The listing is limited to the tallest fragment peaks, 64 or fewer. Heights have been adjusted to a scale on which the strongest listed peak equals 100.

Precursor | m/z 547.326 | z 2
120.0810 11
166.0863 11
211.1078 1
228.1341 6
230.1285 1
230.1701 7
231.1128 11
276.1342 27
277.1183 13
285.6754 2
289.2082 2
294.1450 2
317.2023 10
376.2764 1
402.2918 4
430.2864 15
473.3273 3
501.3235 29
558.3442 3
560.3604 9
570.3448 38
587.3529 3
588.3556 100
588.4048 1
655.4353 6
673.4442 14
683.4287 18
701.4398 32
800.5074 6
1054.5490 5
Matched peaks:
| m/z | ion |
|---|---|
| 166.0863 | y1+ +F |
| 294.1450 | y2+ +Q |
| 317.2023 | b1+ +[TMT6plex]-S |
| 430.2864 | b2+ +L |
| 501.3235 | b3+ +A |
| 588.3556 | b4+ +S |
| 701.4398 | b5+ +I |
| 800.5074 | b6+ +V |
| 276.1342 | y2-H2O+ |
| 277.1183 | y2-NH3+ |
| 570.3448 | b4-H2O+ |
| 683.4287 | b5-H2O+ |
| 289.2082 | a1+ |
| 402.2918 | a2+ |
| 473.3273 | a3+ |
| 560.3604 | a4+ |
| 673.4442 | a5+ |
| 228.1341 | internal-VQ |
| 120.0810 | immonium F |
| 230.1701 | tag ion |
Proposed sequence: [TMT6plex]-SLASIVQF - 0.99
PTMs: a TMT 6/10/11-plex tag on the N-terminus; Calculated mass: 1092.6382 Da; Intensity explained: 91%; Backbone bonds with an ion: 7 of 7; Source protein: Metastasis-associated protein MTA2 (MTA2, O94776); Taxon: Homo sapiens; Observed mass: 1092.637 Da; Stretches of unproven order: none

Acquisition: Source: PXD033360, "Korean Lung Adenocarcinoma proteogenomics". The sample under study is from Homo sapiens. Conditions of this sample: material: lung tissue; clinical group: never-smoker lung adenocarcinoma without EGFR or ALK alteration; extract: tryptic peptides, high-pH reversed-phase fraction, global proteome; fraction: 19. Cleavage enzyme: trypsin. For these measurements the instrument was Q Exactive and fragmentation was done by HCD.